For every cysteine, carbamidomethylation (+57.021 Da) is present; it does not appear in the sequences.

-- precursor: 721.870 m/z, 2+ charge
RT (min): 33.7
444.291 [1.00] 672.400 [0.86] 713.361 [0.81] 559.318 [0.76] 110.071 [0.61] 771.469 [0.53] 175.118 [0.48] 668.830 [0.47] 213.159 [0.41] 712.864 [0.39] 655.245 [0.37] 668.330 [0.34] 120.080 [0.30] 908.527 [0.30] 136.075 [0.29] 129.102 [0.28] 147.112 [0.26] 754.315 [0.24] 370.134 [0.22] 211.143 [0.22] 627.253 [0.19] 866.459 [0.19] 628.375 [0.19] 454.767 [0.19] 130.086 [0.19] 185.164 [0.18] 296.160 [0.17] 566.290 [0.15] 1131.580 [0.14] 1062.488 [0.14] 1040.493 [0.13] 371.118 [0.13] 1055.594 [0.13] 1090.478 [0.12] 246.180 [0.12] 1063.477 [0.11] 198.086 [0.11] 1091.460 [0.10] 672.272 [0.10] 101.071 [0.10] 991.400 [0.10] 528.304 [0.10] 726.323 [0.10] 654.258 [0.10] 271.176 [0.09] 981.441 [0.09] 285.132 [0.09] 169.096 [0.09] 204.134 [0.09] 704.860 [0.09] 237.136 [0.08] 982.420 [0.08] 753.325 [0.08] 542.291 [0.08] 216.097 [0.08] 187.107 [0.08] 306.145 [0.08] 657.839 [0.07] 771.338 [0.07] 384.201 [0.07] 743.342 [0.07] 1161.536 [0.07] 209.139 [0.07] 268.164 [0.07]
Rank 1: QSGDFHVIN(deam)GVLR - 99%
PTMs: deamidation on N9
Chemical formula: C63H99N19O20
Monoisotopic mass: 1441.7314 Da
Explained intensity: 66%
Cleavages seen: 9 of 12
Protein's organism: Homo sapiens
Neutral mass: 1441.725 Da
Fragment assignments:
175.118 → y_1
444.291 → y_4
559.318 → y_5
672.400 → y_6
771.469 → y_7
908.527 → y_8
454.767 → y_8²⁺
1055.594 → y_9
528.304 → y_9²⁺
657.839 → y_12²⁺
216.097 → b_2
672.272 → b_6
771.338 → b_7
271.176 → y_2-NH3
542.291 → y_5-NH3
198.086 → b_2-H2O
370.134 → b_4-H2O
371.118 → b_4-NH3
654.258 → b_6-H2O
655.245 → b_6-NH3
753.325 → b_7-H2O
754.315 → b_7-NH3
981.441 → b_9-H2O
982.420 → b_9-NH3
101.071 → a_1
743.342 → a_7
712.864 → parent-H2O²⁺
713.361 → parent-NH3²⁺
185.164 → int VI-CO
213.159 → int VI
285.132 → int FH
384.201 → int FHV
110.071 → imm H
120.080 → imm F

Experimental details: In terms of species, the sample is from Homo sapiens. Fragmentation method: HCD.